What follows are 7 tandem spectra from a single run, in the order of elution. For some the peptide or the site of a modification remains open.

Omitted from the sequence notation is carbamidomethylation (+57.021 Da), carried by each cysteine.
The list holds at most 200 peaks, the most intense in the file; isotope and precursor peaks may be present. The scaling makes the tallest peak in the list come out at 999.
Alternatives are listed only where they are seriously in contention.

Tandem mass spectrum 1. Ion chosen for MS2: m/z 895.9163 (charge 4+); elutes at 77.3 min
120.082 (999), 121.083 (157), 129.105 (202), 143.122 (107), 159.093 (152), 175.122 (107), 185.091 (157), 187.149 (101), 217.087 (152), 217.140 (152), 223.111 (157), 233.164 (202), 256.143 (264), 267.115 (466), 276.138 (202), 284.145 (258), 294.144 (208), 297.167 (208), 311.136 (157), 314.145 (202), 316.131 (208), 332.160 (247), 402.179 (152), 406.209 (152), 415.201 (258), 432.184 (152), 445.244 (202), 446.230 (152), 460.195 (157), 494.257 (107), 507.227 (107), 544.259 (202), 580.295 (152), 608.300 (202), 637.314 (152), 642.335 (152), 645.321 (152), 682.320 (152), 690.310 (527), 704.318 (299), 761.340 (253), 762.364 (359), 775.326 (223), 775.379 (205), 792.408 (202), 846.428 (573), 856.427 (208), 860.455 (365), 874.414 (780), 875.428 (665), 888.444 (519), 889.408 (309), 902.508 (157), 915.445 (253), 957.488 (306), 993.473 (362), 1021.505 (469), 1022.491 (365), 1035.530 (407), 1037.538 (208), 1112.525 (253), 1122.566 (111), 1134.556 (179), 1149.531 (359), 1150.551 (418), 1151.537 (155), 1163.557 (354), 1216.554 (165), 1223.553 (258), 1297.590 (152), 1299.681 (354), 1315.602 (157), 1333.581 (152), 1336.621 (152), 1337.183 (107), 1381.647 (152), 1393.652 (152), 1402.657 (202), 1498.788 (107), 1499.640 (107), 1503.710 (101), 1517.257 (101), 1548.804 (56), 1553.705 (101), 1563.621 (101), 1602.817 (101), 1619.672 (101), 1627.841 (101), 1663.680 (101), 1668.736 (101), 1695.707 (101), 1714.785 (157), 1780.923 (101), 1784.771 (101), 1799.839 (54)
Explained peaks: none made
Call: unassigned
Precursor neutral mass: 3579.636 Da

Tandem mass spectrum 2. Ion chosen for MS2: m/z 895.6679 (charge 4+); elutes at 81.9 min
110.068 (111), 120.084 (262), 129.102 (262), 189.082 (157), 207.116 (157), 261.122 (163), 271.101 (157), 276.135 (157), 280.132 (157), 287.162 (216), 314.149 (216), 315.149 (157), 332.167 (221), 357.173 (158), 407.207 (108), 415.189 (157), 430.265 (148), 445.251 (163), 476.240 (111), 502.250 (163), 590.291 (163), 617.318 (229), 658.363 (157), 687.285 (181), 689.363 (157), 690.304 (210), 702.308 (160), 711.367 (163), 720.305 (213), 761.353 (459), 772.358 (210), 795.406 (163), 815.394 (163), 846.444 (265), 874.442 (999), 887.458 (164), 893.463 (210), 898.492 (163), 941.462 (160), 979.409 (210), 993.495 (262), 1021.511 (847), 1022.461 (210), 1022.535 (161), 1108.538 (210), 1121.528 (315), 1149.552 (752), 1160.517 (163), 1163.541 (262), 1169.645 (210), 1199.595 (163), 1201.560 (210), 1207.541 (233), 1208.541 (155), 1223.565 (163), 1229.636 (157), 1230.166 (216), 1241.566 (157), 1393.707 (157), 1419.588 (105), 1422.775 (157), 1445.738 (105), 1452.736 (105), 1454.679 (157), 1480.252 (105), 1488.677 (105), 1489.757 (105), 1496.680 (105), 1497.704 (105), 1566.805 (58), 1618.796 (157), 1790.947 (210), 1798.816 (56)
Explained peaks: none made
Call: no confident match
Precursor neutral mass: 3578.642 Da

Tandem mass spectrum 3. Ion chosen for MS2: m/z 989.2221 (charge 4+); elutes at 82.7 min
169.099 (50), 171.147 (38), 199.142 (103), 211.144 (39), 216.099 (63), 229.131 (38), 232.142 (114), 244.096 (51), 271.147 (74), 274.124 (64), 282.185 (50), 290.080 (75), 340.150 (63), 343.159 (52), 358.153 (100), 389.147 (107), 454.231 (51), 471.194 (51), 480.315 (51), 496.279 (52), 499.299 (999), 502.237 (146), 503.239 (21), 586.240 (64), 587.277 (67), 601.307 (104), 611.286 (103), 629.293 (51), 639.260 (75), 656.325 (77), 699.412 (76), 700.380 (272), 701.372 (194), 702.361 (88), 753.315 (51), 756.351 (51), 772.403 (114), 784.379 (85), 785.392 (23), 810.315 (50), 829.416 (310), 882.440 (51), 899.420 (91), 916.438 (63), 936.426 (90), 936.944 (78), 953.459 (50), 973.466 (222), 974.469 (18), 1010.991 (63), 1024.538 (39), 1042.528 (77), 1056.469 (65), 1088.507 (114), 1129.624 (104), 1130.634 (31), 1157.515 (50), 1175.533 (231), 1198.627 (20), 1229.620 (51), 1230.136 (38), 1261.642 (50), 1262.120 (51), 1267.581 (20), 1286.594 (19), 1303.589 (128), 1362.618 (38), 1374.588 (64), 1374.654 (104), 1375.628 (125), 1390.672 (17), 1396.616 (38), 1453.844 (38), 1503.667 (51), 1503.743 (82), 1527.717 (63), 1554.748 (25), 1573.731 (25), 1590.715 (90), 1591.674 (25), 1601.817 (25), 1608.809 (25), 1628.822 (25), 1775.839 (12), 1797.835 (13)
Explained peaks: none made
Call: unidentified
Precursor neutral mass: 3952.859 Da

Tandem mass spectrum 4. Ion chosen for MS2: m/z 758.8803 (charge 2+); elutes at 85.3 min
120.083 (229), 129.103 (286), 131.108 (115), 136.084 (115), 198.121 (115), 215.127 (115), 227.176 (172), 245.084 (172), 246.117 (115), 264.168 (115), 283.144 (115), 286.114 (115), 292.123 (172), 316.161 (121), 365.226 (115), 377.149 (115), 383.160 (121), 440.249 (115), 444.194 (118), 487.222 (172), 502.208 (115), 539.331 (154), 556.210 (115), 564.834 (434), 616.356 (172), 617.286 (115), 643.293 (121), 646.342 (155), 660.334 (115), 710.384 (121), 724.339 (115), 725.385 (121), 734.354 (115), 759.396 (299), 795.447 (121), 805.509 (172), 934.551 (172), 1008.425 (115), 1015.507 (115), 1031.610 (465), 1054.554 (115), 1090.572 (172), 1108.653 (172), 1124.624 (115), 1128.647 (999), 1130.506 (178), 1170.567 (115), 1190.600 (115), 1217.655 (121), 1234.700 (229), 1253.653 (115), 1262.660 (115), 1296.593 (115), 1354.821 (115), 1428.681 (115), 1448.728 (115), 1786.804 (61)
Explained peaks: none made
Call: not identified
Precursor neutral mass: 1515.746 Da

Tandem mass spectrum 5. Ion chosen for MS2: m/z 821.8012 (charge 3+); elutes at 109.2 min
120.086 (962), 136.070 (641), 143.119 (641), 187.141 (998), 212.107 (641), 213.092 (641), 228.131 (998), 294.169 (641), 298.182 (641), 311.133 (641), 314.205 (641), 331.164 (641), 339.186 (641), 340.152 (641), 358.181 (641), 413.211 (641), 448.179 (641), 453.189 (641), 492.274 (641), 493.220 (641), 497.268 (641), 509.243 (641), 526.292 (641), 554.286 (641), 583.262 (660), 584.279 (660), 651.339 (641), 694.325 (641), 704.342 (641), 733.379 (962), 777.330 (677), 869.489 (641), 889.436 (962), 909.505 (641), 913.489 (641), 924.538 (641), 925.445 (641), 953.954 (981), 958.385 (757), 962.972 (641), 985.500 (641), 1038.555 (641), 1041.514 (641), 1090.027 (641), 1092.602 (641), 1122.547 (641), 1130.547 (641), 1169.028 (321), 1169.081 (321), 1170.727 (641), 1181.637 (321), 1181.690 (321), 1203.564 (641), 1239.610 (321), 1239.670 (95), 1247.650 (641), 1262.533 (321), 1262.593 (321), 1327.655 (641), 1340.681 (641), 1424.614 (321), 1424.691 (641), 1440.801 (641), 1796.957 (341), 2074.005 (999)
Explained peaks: none made
Call: no peptide assigned
Precursor neutral mass: 2462.382 Da

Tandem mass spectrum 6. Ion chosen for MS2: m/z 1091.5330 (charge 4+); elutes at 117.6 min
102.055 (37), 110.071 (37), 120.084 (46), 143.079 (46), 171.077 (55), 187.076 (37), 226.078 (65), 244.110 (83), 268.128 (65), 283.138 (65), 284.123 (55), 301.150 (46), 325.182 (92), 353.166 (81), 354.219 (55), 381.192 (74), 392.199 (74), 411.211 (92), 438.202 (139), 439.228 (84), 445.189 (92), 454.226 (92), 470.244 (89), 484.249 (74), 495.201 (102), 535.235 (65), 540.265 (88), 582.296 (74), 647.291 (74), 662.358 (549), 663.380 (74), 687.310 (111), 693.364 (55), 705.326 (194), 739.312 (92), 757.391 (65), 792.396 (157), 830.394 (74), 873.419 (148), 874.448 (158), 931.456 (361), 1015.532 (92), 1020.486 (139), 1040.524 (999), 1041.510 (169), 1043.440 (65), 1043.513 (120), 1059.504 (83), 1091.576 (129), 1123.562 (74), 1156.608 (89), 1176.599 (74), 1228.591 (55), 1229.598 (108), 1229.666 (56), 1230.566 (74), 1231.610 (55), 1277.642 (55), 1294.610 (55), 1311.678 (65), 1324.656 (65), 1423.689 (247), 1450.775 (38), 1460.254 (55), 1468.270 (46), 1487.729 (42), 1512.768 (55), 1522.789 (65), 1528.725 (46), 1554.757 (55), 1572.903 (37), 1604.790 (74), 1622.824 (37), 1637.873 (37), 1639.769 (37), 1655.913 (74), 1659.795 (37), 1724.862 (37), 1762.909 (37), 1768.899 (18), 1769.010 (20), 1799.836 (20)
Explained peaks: none made
Call: unknown
Precursor neutral mass: 4362.103 Da

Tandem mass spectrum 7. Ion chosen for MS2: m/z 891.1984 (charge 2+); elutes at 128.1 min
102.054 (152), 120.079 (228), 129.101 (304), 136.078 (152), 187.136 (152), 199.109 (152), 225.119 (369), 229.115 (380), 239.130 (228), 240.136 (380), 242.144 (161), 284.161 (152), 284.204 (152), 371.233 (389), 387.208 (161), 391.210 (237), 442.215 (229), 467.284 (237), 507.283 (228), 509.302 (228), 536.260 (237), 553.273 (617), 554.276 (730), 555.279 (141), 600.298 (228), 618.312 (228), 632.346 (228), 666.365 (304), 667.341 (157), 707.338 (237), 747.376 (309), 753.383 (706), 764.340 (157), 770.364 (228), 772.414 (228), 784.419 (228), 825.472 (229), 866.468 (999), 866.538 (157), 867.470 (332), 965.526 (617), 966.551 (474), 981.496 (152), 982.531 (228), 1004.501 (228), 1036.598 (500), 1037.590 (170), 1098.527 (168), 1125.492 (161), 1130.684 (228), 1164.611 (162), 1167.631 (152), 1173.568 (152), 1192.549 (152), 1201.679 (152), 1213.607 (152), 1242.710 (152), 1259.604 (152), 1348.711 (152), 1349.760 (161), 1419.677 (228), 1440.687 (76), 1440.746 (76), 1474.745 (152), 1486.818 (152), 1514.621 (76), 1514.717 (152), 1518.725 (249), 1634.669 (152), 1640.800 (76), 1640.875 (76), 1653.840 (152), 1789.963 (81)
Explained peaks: none made
Call: no reliable match
Precursor neutral mass: 1780.382 Da

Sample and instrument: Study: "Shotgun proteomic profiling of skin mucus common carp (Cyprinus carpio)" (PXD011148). Organism of origin: Cyprinus carpio. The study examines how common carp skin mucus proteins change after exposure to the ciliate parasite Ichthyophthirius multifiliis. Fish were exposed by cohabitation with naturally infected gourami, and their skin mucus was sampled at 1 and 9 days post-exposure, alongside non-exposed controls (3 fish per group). Recorded for this sample: material: skin mucus; treatment: non-exposed control; group: non-exposed control. Proteolysis was carried out with trypsin. Acquisition was done on TripleTOF 5600.